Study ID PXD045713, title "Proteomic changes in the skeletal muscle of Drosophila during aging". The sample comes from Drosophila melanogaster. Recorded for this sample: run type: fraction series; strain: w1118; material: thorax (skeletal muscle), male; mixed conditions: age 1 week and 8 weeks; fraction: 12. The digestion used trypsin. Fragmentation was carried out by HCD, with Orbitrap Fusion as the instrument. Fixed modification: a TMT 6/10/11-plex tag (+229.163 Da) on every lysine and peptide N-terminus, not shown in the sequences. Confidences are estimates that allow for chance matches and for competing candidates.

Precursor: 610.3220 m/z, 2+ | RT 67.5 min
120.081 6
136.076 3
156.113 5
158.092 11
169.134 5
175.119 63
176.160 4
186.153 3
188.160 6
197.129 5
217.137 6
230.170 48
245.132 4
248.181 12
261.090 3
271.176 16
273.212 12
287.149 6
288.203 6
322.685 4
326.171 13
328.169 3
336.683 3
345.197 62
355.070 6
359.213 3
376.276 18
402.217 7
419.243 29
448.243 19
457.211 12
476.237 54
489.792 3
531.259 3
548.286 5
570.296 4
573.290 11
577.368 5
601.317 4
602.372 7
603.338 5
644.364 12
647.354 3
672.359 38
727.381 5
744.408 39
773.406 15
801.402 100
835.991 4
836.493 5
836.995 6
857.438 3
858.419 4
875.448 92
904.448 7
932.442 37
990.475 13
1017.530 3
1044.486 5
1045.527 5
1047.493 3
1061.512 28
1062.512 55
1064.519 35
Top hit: DMPVEMLR
Certainty: secure
Alternative assignments: none found
PTMs: only the fixed ones
Formula: C49[13C]4H91N12[15N]O15S2
Calculated mass: 1218.6304 Da
Cleavages seen: 7 of 7
Assigned peaks:
158.092 → y1-NH3+
169.134 → int PV-CO
175.119 → y1+
197.129 → int PV
217.137 → int ML-CO
230.170 → cleaved tag
245.132 → int ML
261.090 → int EM
271.176 → y2-NH3+
288.203 → y2+
326.171 → int PVE
328.169 → int MPV
345.197 → b1+
402.217 → y3-NH3+
419.243 → y3+
448.243 → a2+
457.211 → int MPVE
476.237 → b2+
531.259 → y4-NH3+
548.286 → y4+
570.296 → int PVEML
573.290 → b3+
601.317 → prec-H2O++
644.364 → a4+
647.354 → y5+
672.359 → b4+
727.381 → y6-NH3+
744.408 → y6+
773.406 → a5+
801.402 → b5+
857.438 → y7-H2O+
858.419 → y7-NH3+
875.448 → y7+
904.448 → a6+
932.442 → b6+
1017.530 → a7+
1045.527 → b7+